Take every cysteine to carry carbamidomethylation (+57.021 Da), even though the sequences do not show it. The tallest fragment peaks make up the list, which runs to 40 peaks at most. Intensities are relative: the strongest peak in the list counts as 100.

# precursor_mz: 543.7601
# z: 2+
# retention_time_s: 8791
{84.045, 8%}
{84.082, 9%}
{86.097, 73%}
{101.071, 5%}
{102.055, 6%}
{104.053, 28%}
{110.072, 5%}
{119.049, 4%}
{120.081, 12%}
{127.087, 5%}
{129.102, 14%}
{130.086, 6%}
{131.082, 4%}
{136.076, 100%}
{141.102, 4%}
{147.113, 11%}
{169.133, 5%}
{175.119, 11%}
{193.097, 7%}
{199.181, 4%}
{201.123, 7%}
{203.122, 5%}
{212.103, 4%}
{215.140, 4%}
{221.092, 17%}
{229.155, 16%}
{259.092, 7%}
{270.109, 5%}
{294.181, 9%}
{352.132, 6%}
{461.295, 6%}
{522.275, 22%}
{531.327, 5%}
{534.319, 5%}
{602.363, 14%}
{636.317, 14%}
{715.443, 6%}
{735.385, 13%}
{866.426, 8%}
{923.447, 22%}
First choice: YGMVNPMFK - near certain
Modified residues: none; Monoisotopic mass: 1085.5038 Da; Bonds covered: 7 of 8; Precursor neutral mass: 1085.506 Da
Identified fragments:
- immonium K-NH3, 84.082
- immonium M, 104.053
- immonium F, 120.081
- y1-H2O, 129.102
- y1-NH3, 130.086
- immonium Y, 136.076
- y1, 147.113
- a2, 193.097
- int NP, 212.103
- b2, 221.092
- y2, 294.181
- b3, 352.132
- y4, 522.275
- y5, 636.317
- y6, 735.385
- y7, 866.426
- y8, 923.447

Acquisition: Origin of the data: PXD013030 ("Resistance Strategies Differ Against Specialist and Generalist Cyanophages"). Sample details: organism: Synechococcus; treatment: cyanophage infection. The proteins had been digested by trypsin. Peptides were fragmented with HCD and the spectra were recorded on Q Exactive.